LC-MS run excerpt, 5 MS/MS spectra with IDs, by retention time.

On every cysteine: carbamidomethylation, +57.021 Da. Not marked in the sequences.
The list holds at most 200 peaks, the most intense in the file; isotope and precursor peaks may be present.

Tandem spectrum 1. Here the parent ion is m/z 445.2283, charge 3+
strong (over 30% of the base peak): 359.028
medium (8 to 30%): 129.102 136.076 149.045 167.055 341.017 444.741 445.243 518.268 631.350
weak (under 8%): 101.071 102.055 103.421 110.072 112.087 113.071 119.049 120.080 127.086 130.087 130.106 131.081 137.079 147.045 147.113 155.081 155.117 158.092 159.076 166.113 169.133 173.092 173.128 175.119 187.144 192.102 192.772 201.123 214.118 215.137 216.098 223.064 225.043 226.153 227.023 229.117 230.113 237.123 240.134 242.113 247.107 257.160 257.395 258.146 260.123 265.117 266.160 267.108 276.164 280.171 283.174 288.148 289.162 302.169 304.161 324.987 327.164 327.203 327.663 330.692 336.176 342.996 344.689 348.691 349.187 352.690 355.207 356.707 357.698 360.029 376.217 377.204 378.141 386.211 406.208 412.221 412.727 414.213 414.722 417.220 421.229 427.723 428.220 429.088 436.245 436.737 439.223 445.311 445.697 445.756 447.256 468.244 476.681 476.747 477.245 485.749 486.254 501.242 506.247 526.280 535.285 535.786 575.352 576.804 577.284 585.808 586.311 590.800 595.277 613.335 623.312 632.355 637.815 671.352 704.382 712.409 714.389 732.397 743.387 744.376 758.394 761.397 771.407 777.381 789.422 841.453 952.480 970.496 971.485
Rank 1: YTVEEHKATQK, very strong, 99%
Labelled peaks: 101.071 = imm Q, 102.055 = imm E, 110.072 = imm H, 129.102 = y1-H2O, 130.087 = y1-NH3, 130.106 = y1-H2O iso1, 136.076 = imm Y, 137.079 = imm Y iso1, 147.113 = y1, 237.123 = a2, 247.107 = b2-H2O, 257.160 = y2-H2O, 258.146 = y2-NH3, 265.117 = b2, 356.707 = y6++, 376.217 = y3, 412.221 = y7-H2O++, 421.229 = y7++, 439.223 = precursor-H2O+++, 447.256 = y4, 476.747 = y8-H2O++, 477.245 = y8-H2O++ iso1, 485.749 = y8++, 486.254 = y8++ iso1, 526.280 = y9-H2O++, 535.285 = y9++, 535.786 = y9++ iso1, 575.352 = y5, 576.804 = y10-H2O++, 585.808 = y10++, 586.311 = y10++ iso1, 712.409 = y6, 841.453 = y7, 952.480 = y8-H2O, 970.496 = y8
Probable co-eluting peptide: TGTLTQNR, 2+, precursor 445.74. Ions: 159.076 = b2, 175.119 = y1, 260.123 = b3, 289.162 = y2, 417.220 = y3, 518.268 = y4, 631.350 = y5, 732.397 = y6, 789.422 = y7

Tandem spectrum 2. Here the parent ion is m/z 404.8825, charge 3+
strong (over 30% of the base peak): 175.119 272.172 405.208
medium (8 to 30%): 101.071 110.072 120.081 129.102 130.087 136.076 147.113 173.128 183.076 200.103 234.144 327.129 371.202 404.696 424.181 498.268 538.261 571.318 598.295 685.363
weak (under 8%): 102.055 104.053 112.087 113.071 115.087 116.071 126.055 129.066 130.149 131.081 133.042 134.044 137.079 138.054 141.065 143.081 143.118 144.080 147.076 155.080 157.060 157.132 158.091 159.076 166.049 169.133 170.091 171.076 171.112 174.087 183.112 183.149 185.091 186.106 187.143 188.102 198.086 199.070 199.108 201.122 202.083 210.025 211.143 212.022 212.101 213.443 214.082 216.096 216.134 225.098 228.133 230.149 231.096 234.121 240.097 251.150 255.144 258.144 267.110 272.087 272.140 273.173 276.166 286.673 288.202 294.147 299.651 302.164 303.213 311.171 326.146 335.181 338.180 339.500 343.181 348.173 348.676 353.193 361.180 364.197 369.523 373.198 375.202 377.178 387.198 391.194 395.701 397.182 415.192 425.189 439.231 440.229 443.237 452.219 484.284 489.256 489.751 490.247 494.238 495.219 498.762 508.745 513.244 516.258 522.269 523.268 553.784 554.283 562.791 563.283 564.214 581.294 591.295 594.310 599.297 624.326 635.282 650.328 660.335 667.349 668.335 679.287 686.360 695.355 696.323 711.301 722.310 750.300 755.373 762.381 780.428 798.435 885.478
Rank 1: AQQSLNSIHSK, very strong, 99%
Labelled peaks: 101.071 = imm Q, 110.072 = imm H, 129.102 = y1-H2O, 130.087 = y1-NH3, 147.113 = y1, 183.076 = b2-NH3, 186.106 = y3++, 200.103 = b2, 216.134 = y2-H2O, 234.144 = y2, 338.180 = int SIH, 343.181 = y6++, 353.193 = y3-H2O, 371.202 = y3, 387.198 = a4, 397.182 = b4-H2O, 415.192 = b4, 443.237 = y8++, 484.284 = y4, 490.247 = b9++, 498.268 = y9-H2O++, 498.762 = y9-NH3++, 562.791 = y10-NH3++, 571.318 = y5, 667.349 = y6-H2O, 668.335 = y6-NH3, 685.363 = y6, 686.360 = y6 iso1, 780.428 = y7-H2O, 798.435 = y7, 885.478 = y8

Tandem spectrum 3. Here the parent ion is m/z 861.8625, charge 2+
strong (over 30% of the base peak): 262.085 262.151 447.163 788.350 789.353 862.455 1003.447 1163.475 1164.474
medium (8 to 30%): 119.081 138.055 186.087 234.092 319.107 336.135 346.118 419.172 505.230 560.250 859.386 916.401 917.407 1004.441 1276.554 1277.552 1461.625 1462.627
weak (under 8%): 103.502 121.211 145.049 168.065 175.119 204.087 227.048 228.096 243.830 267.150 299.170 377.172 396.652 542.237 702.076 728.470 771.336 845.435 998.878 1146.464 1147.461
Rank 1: TCGQICSGAPGEQDSR, very strong, 99%
Labelled peaks: 175.119 = y1, 186.087 = int GQ, 234.092 = a2, 262.085 = b2, 262.151 = y2, 299.170 = int GQI, 319.107 = b3, 346.118 = int CGQ, 377.172 = y3, 419.172 = a4, 447.163 = b4, 505.230 = y4, 542.237 = b5-H2O, 560.250 = b5, 771.336 = y7-NH3, 788.350 = y7, 789.353 = y7 iso1, 859.386 = y8, 916.401 = y9, 917.407 = y9 iso1, 1003.447 = y10, 1146.464 = y11-NH3, 1147.461 = y11-NH3 iso1, 1163.475 = y11, 1164.474 = y11 iso1, 1276.554 = y12, 1277.552 = y12 iso1, 1461.625 = y14, 1462.627 = y14 iso1

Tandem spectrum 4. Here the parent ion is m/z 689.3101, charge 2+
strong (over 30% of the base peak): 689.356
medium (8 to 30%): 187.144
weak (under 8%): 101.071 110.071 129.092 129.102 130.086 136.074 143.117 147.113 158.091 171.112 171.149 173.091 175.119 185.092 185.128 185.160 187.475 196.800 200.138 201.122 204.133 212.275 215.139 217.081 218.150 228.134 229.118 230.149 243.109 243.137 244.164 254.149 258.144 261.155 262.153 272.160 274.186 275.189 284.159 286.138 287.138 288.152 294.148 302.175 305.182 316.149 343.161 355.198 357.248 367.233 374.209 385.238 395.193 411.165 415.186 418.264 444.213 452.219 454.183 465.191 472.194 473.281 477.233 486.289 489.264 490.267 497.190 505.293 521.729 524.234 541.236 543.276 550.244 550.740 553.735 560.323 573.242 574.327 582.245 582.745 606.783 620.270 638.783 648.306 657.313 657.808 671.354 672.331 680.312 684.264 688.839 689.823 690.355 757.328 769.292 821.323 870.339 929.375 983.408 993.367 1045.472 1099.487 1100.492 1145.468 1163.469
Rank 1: TLGLGDHCETM(+15.99)K, very strong, 99%
Labelled peaks: 110.071 = imm H, 129.102 = y1-H2O, 130.086 = y1-NH3, 143.117 = int LG-CO, 147.113 = y1, 171.112 = int LG, 187.144 = a2, 215.139 = b2, 228.134 = int GLG, 230.149 = y2-CH4SO, 244.164 = a3, 254.149 = b3-H2O, 272.160 = b3, 286.138 = int LGD, 294.148 = y2, 343.161 = int GLGD, 357.248 = a4, 367.233 = b4-H2O, 385.238 = b4, 395.193 = y3, 411.165 = y6++, 465.191 = y8-CH4SO++, 497.190 = y8++, 521.729 = y9-CH4SO++, 524.234 = y4, 550.244 = y10-CH4SO++, 553.735 = y9++, 573.242 = y10-H2O++, 582.245 = y10++, 582.745 = y10++ iso1, 606.783 = y11-CH4SO++, 620.270 = y5-CH4SO, 638.783 = y11++, 680.312 = precursor-H2O++, 684.264 = y5, 757.328 = y6-CH4SO, 821.323 = y6, 929.375 = y8-CH4SO, 983.408 = b9, 993.367 = y8, 1145.468 = y10-H2O, 1163.469 = y10

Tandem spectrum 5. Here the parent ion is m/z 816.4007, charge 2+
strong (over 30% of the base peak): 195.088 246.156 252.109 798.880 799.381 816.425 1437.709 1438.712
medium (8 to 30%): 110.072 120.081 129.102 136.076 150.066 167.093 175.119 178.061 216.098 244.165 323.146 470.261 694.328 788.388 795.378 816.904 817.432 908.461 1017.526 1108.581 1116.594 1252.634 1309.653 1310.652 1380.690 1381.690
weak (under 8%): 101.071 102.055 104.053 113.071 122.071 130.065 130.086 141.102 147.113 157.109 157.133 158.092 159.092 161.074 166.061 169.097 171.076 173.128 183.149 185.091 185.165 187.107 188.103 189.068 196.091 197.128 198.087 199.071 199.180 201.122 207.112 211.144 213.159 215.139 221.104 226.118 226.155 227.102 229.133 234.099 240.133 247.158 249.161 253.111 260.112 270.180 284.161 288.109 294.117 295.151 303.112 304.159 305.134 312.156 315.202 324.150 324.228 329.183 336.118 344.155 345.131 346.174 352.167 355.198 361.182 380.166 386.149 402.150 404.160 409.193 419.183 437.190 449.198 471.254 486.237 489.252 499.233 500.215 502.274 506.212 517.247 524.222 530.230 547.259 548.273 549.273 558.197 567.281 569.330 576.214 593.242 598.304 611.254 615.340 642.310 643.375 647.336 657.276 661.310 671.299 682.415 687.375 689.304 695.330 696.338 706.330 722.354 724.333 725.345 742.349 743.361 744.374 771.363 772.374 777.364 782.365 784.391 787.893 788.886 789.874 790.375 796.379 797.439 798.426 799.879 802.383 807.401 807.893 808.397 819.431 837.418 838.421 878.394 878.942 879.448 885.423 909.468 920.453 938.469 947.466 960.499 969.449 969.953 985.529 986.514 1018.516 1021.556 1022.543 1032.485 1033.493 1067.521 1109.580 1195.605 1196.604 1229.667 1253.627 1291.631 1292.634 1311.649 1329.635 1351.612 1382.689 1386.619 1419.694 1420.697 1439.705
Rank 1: GHGAGGSSILTFWDAR, very strong, 99%
Labelled peaks: 110.072 = imm H, 120.081 = imm F, 157.109 = y1-H2O, 158.092 = y1-NH3, 159.092 = imm W, 167.093 = a2, 173.128 = int SI-CO, 175.119 = y1, 195.088 = b2, 196.091 = b2 iso1, 197.128 = int LT-H2O, 201.122 = int SI, 215.139 = int LT, 229.133 = y2-NH3, 234.099 = b3-H2O, 246.156 = y2, 247.158 = y2 iso1, 252.109 = b3, 253.111 = b3 iso1, 295.151 = a4, 305.134 = b4-H2O, 323.146 = b4, 324.150 = b4 iso1, 344.155 = y3-NH3, 361.182 = y3, 380.166 = b5, 409.193 = a6, 419.183 = b6-H2O, 437.190 = b6, 502.274 = y8-H2O++, 506.212 = b7-H2O, 524.222 = b7, 530.230 = y4-NH3, 547.259 = y4, 593.242 = b8-H2O, 598.304 = y10++, 611.254 = b8, 694.328 = y5, 695.330 = y5 iso1, 696.338 = a9, 706.330 = b9-H2O, 724.333 = b9, 777.364 = y6-H2O, 787.893 = y15++, 788.388 = y15++ iso1, 788.886 = y15++ iso2, 795.378 = y6, 796.379 = y6 iso1, 807.401 = precursor-H2O++, 807.893 = precursor-NH3++, 808.397 = precursor-NH3++ iso1, 837.418 = b10, 838.421 = b10 iso1, 908.461 = y7, 909.468 = y7 iso1, 920.453 = b11-H2O, 938.469 = b11, 1021.556 = y8, 1067.521 = b12-H2O, 1108.581 = y9, 1109.580 = y9 iso1, 1195.605 = y10, 1196.604 = y10 iso1, 1252.634 = y11, 1253.627 = y11 iso1, 1291.631 = y12-H2O, 1292.634 = y12-H2O iso1, 1309.653 = y12, 1310.652 = y12 iso1, 1311.649 = y12 iso2, 1380.690 = y13, 1381.690 = y13 iso1, 1382.689 = y13 iso2, 1419.694 = y14-H2O, 1420.697 = y14-NH3, 1437.709 = y14, 1438.712 = y14 iso1, 1439.705 = y14 iso2

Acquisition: Taxon: Mus musculus. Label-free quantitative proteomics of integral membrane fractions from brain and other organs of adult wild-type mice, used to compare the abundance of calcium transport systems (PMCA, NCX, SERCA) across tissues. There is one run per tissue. Sample details: genotype: wild type; material: spleen; extract: integral membrane fraction (carbonate-extracted); time: adult. Proteins were cut into peptides with trypsin.